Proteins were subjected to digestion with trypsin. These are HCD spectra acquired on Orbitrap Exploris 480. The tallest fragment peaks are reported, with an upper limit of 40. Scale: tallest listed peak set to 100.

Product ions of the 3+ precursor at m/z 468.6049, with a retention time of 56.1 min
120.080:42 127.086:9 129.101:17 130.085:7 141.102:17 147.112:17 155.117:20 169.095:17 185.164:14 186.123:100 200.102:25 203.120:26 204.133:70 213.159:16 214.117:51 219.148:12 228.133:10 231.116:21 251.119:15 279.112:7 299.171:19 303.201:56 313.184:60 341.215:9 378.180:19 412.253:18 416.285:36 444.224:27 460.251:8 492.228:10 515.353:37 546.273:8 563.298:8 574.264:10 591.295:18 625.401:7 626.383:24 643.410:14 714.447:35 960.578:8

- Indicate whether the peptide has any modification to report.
  No modifications to list.

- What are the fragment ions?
  a2	186.123
y2	204.133
b3	313.184
y3	303.201
b2	214.117
immonium F	120.080
y5	515.353
y4	416.285
y7	714.447
b4	444.224
internal VM-CO	203.120
internal AQ	200.102
y6-NH3	626.383
internal VM	231.116
internal VMF	378.180
internal VAQ	299.171
internal AQVL	412.253
b5	591.295
y1-H2O	129.101
y1	147.112
internal VL	213.159
internal MF-CO	251.119
internal VL-CO	185.164
y6	643.410
internal QV	228.133
b5-NH3	574.264
internal QVL	341.215
a5	563.298
y9	960.578
internal MF	279.112
y1-NH3	130.085

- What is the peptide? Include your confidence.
  NVVMFVAQVLVGK (99%)

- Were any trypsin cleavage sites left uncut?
  None present.

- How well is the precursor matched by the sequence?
  Expected m/z 468.6075; deviation -5.5 ppm.

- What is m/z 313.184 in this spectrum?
  The peak at m/z 313.184 is b3: the first 3 residues (NVV), charge 1+.